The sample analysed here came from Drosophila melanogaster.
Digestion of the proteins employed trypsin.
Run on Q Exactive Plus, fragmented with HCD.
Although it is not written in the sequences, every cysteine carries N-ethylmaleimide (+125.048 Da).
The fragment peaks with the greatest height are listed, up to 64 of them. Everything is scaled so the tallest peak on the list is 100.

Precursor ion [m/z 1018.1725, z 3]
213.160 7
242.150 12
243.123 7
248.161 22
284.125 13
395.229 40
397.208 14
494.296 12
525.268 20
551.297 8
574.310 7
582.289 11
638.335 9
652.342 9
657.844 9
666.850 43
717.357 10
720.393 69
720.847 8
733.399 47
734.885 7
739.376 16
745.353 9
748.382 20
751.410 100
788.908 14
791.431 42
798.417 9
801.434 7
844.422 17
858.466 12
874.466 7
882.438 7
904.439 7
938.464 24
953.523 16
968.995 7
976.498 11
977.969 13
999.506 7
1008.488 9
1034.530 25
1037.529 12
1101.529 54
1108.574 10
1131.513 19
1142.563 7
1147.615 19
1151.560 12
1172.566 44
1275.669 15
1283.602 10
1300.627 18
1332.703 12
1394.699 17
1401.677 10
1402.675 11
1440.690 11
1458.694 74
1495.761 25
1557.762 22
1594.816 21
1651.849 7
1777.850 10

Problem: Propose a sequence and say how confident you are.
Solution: IQAHTTVPGELQGYVGTQAYM[+15.9949]APEVFTK (secure, 99%)

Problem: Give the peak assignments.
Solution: 751.410 (b7); 1458.694 (y13); 720.393 (y6); 1101.529 (y9); 733.399 (b7-H2O); 1172.566 (y10); 666.850 (b13^2); 791.431 (y7); 395.229 (y3); 1034.530 (b10); 1495.761 (b14); 938.464 (y8); 248.161 (y2); 1557.762 (y14); 1594.816 (b15); 525.268 (int(PGELQ)); 748.382 (b14^2); 1147.615 (b11); 1300.627 (y11); 1394.699 (y13-CH4SO); 739.376 (b14-H2O^2); 1275.669 (b12); 788.908 (b15-H2O^2); 397.208 (int(PGEL)); 284.125 (int(PGE)); 1332.703 (b13); 242.150 (b2); 1151.560 (y21^2); 494.296 (y4); 1037.529 (y9-CH4SO); 976.498 (b19^2); 582.289 (int(PGELQG)); 1402.675 (y12 isotope); 1440.690 (y13-H2O); 1283.602 (y11-NH3); 1401.677 (y12); 1777.850 (y16); 1108.574 (y10-CH4SO); 652.342 (b6); 638.335 (b12^2); 657.844 (b13-H2O^2); 720.847 (y13-H2O^2); 551.297 (b5); 1651.849 (b16); 1142.563 (y21-H2O^2); 574.310 (b11^2); 874.466 (y8-CH4SO)

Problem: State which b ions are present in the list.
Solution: b2, b5, b6, b7, b10, b11, b12, b13, b14, b15, b16 and b19.